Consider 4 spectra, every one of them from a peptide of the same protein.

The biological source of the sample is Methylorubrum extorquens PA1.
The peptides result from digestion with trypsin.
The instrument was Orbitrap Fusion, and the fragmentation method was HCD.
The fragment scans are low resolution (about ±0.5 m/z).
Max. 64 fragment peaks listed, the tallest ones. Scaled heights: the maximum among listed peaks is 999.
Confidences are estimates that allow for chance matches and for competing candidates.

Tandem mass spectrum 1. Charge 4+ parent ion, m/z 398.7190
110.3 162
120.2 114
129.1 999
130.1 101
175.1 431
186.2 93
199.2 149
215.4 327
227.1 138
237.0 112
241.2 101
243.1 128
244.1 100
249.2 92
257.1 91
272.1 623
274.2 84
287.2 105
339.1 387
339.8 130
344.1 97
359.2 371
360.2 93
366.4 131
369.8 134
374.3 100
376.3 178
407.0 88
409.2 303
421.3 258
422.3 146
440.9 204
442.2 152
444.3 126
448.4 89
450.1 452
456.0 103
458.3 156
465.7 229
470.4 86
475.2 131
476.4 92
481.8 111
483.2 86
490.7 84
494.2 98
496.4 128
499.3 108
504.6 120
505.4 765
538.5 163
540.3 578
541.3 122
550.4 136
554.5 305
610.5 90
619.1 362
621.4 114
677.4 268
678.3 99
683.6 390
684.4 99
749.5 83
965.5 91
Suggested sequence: IIEEVKEGRHEPR
ID confidence: 99%
Peak assignments:
272.1 y2
450.1 b8²⁺
175.1 y1
683.6 y11²⁺
619.1 y10²⁺
554.5 y9²⁺
677.4 y5-NH3
421.3 b7²⁺
440.9 y7²⁺ or b8-H2O²⁺
376.3 y6²⁺
199.2 a2
227.1 b2
678.3 y5-NH3 13C

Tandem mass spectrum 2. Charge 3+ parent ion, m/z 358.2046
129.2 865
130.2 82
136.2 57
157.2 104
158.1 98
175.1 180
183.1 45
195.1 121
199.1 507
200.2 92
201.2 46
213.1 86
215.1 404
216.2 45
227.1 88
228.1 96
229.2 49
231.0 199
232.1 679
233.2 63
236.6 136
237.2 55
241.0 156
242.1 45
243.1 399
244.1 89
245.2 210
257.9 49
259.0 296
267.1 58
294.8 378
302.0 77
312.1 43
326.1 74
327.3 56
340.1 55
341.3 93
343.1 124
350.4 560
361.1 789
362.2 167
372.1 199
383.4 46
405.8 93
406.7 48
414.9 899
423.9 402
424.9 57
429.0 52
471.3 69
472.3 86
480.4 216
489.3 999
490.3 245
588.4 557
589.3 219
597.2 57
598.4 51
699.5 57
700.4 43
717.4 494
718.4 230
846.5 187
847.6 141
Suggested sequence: IIEEVKEGR
ID confidence: 99%
Peak assignments:
489.3 y4
361.1 y3
232.1 y2
588.4 y5
199.1 a2
717.4 y6
215.1 y2-NH3
423.9 y7²⁺
243.1 b4²⁺
294.8 y5²⁺
490.3 y4 13C
718.4 y6 13C
589.3 y5 13C
480.4 y8²⁺
245.2 y4²⁺
846.5 y7
175.1 y1
362.2 y3 13C
157.2 y1-H2O
227.1 b2

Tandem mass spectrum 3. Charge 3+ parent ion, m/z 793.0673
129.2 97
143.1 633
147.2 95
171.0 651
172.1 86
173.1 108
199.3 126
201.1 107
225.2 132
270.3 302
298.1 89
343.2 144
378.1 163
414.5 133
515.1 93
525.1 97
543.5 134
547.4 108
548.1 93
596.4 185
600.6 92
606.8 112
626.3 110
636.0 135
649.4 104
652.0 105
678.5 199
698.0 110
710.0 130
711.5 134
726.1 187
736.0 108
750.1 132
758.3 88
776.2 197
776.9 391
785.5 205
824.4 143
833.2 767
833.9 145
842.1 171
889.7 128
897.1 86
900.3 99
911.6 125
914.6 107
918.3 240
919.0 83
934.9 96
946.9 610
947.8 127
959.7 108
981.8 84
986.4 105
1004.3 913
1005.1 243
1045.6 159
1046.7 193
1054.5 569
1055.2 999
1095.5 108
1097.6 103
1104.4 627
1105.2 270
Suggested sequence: AVVTDGGIITSRNPGDLDAFC(cam)AK
ID confidence: 99%
Peak assignments:
1004.3 y19²⁺
833.2 y15²⁺
171.0 b2
143.1 a2
1104.4 y21²⁺
946.9 y18²⁺
1054.5 y20²⁺
270.3 b3
918.3 y17²⁺ or b19-H2O²⁺
726.1 y13²⁺
596.4 y5
378.1 y3
824.4 y7
543.5 b6
711.5 y6
889.7 y16²⁺
547.4 y10²⁺
201.1 y2-NH3
129.2 y1-H2O
147.2 y1

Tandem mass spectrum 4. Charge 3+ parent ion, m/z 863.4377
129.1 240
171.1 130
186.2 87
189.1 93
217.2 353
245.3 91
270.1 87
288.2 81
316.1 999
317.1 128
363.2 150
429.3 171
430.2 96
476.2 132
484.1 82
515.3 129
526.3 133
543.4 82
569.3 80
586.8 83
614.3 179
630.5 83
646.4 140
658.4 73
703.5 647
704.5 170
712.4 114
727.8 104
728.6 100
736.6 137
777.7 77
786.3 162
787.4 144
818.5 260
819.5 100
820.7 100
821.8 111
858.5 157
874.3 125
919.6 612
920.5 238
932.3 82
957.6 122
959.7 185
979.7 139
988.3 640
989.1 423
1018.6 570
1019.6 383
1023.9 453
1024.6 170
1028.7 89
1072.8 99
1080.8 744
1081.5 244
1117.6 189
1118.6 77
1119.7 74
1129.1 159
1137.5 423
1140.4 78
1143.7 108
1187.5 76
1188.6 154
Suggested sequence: TDVINAGGDWQDKAVVTDGGIITSR
ID confidence: 99%
Peak assignments:
316.1 b3
1080.8 y21²⁺
703.5 y7
988.3 y19²⁺
919.6 y9
1018.6 y10
1023.9 y20²⁺
1137.5 y22²⁺
1019.6 y10 13C
217.2 b2
818.5 y8
920.5 y9 13C
1117.6 y11
959.7 y18²⁺
614.3 b6
429.3 b4
704.5 y7 13C
786.3 b15²⁺
1188.6 y12
363.2 y3
646.4 y6
736.6 b14²⁺
526.3 b5-NH3
476.2 y4
819.5 y8 13C
728.6 b8
189.1 a2
543.4 b5
288.2 a3
1140.4 b11-NH3
1118.6 y11 13C

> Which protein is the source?
Type 1 glutamine amidotransferase (KEC54_04405, A0AAX3WKA5).

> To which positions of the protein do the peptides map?
TDVINAGGDWQDKAVVTDGGIITSR (140-164), AVVTDGGIITSRNPGDLDAFCAK (153-175), IIEEVKEGR (176-184), IIEEVKEGRHEPR (176-188).

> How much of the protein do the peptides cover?
The protein has 192 residues and they cover 49 of them (26%).